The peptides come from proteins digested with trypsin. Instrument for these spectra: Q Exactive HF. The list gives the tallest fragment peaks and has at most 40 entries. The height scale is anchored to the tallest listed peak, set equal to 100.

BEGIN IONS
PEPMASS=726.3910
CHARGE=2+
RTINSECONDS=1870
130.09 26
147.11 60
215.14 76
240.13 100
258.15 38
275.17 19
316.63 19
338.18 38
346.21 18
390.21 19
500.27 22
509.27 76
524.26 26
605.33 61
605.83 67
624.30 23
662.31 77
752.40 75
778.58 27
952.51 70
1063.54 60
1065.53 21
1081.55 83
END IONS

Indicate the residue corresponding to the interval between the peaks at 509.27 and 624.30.
The step is 115.03; aspartate (D) has residue mass 115.03 and matches it.

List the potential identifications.
LEKQ(deam)SIKDYAQK (prob. 99%)

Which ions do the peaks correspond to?
147.11 y1, 275.17 y2, 346.21 y3, 509.27 y4, 624.30 y5, 752.40 y6, 952.51 y8, 1081.55 y9, 605.33 y10^2, 500.27 b4, 130.09 y1-17, 258.15 y2-17, 1063.54 y9-18, 215.14 a2, 605.83 y10^2 iso1

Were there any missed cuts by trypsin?
It contains 2, located after K3 and K7.

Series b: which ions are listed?
b4.

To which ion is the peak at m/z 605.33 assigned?
It is y10^2 at m/z 605.33: the last 10 residues (KQSIKDYAQK), charge 2+.